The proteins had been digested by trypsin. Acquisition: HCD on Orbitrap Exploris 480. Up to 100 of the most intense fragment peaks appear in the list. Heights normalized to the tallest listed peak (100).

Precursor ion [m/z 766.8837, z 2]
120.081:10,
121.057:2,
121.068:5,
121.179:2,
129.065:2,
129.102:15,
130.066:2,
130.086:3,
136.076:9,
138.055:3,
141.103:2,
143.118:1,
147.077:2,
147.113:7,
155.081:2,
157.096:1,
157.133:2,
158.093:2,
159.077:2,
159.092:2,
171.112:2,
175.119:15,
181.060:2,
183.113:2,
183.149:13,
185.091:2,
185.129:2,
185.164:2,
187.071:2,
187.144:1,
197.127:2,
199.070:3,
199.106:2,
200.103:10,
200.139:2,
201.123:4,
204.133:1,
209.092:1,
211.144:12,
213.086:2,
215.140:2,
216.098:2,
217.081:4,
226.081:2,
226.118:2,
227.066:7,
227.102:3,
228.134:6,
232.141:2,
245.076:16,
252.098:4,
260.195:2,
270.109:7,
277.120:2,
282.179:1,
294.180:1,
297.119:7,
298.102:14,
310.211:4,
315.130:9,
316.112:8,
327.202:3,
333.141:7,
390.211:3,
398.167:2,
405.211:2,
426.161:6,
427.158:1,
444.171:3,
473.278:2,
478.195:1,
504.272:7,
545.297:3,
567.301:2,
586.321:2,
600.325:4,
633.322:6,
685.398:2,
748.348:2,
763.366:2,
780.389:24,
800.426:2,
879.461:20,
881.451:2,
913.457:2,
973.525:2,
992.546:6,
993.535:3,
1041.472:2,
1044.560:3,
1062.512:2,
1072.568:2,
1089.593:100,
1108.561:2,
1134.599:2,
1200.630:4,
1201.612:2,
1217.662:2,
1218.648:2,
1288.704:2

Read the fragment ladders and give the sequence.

Given a precursor m/z of 766.8837 and a charge of 2+, the neutral mass equals 1531.753 Da.

For the y series, read from the C-terminus and start from water plus a proton (19.018):
y1 175.119: +156.101 = R
y3 405.211: +230.092 = a gap consistent with E + T, or M + V
y4 504.272: +99.061 = V
y5 633.322: +129.050 = E
y6 780.389: +147.067 = F
y7 879.461: +99.072 = V
y8 992.546: +113.085 = L/I
y9 1089.593: +97.047 = P
y10 1217.662: +128.069 = Q
y11 1288.704: +71.042 = A
Step from the final y ion to the whole peptide (MH+): 244.06 = a gap consistent with D + E

b series (read from the N-terminus; start 1.007, a proton):
b2 245.076: +244.069 = a gap consistent with D + E, or M(+15.99) + P
b3 316.112: +71.036 = A
b4 444.171: +128.059 = Q

Combined: [244.069 Da]AQPLVFEV[230.092 Da]R. These steps give only the mass of each gap. L = Leu or Ile.

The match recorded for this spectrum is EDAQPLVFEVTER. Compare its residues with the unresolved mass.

244.069 Da is ED, whose residues add up to 244.070.
230.092 Da is TE, whose residues add up to 230.090.
Calculated mass 1531.752 Da; observed 1531.753 Da.

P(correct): 99%
Peaks accounted for: 1089.593: y9 | 780.389: y6 | 879.461: y7 | 245.076: b2 | 175.119: y1 | 298.102: b3-H2O | 183.149: internal-PL-CO | 211.144: internal-PL | 120.081: immonium F | 200.103: internal-AQ | 315.130: internal-DAQ | 316.112: b3 | 227.066: b2-H2O | 504.272: y4 | 992.546: y8 | 633.322: y5 | 426.161: b4-H2O | 600.325: y10-H2O^2+ | 201.123: internal-VT | 310.211: internal-PLV | 1200.630: y10-NH3 | 217.081: a2 | 444.171: b4 | 545.297: y9^2+ | 1217.662: y10 | 405.211: y3 | 1288.704: y11 | 1072.568: y9-NH3 | 187.071: internal-DA | 226.118: internal-QP | 763.366: y6-NH3 | 586.321: internal-PLVFE | 159.077: internal-DA-CO | 183.113: internal-VT-H2O | 158.093: y1-NH3 | 277.120: internal-FE